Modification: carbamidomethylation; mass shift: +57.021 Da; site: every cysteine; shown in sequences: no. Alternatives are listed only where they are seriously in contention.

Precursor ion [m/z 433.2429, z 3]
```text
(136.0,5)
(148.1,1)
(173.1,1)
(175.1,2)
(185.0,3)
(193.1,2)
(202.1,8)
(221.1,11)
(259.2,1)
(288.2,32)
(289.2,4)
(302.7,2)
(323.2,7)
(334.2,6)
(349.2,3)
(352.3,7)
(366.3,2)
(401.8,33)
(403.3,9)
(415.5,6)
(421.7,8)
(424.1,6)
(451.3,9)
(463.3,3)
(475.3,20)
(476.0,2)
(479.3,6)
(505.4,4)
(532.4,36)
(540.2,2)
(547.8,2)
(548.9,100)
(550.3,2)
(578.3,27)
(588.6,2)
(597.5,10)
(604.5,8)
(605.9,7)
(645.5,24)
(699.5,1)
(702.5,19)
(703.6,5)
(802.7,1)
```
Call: SNFFVVVNHVK[Label:13C(6)15N(2)] (99%)
Modified residues: a heavy SILAC label on K11
Monoisotopic mass: 1296.7070 Da
Precursor mass error: -0.1 ppm
Share of listed intensity explained: 50%
Backbone bonds with an ion: 7 of 10
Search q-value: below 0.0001
Protein: Homoserine dehydrogenase (metL, A0A0H3K8E1)
Taxon: Staphylococcus aureus
Observed mass: 1296.707 Da
Ion assignments: 548.9 (y9^2), 401.8 (y7^2), 578.3 (b5-NH3), 475.3 (y8^2), 604.5 (y5), 202.1 (b2), 605.9 (y10^2), 352.3 (y6^2), 479.3 (b4-NH3), 505.4 (y4), 349.2 (b3), 302.7 (y5^2)

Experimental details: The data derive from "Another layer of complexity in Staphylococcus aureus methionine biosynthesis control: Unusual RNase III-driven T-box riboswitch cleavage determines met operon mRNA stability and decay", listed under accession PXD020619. Organism: Staphylococcus aureus subsp. aureus str. Newman. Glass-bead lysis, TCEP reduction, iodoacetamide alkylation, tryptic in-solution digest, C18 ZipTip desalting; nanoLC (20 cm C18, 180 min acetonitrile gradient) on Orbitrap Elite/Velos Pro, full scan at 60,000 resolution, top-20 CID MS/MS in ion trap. Recorded for this sample: strain: Newman; material: cells; medium: chemically defined medium without methionine; treatment: methionine addition after methionine deprivation; dose: 10 mM methionine. Enzyme used for proteolysis: trypsin. Fragment m/z values are accurate only to about 0.5.